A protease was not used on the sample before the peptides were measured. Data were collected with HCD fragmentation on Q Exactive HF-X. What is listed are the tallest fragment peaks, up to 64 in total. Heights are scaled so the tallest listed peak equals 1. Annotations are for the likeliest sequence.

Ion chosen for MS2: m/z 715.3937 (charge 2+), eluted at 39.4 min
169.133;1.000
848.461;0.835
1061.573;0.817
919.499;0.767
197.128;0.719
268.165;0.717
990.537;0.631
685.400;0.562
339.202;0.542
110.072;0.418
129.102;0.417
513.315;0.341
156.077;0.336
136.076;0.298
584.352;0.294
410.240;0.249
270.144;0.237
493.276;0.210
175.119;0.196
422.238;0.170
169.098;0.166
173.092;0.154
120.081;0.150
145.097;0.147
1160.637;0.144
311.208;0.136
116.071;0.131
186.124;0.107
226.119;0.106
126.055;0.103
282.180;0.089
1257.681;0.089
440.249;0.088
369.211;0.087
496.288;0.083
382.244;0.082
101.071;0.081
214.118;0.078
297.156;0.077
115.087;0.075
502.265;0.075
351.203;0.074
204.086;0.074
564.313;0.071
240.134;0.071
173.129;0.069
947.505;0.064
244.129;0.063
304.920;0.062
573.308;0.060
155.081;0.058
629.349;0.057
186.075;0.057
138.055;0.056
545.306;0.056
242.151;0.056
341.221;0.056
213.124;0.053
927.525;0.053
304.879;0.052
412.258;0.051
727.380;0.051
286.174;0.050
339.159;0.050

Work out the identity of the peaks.
175.119: y1 +R; 513.315: y5; 584.352: y6 +A; 685.400: y7 +T; 848.461: y8 +Y; 919.499: y9 +A; 990.537: y10 +A; 1061.573: y11 +A; 1160.637: y12 +V; 1257.681: y13 +P; 629.349: y13++; 173.092: b2 +TA; 270.144: b3 +P; 369.211: b4 +V; 440.249: b5 +A; 496.288: y5-NH3; 155.081: b2-H2O; 351.203: b4-H2O; 422.238: b5-H2O; 493.276: b6-H2O; 564.313: b7-H2O; 727.380: b8-H2O; 145.097: a2; 242.151: a3; 341.221: a4; 412.258: a5; 169.098: int(AP); 169.133: int(PV-CO); 197.128: int(PV); 214.118: int(AAA); 268.165: int(APV); 339.202: int(APVA); 410.240: int(PVAAA); 136.076: imm. Y

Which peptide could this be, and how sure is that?
TAPVAAAYTAPVAAR (0.99)

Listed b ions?
b2, b3, b4 and b5.

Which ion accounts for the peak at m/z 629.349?
It is y13++ at m/z 629.349: the last 13 residues (PVAAAYTAPVAAR), charge 2+.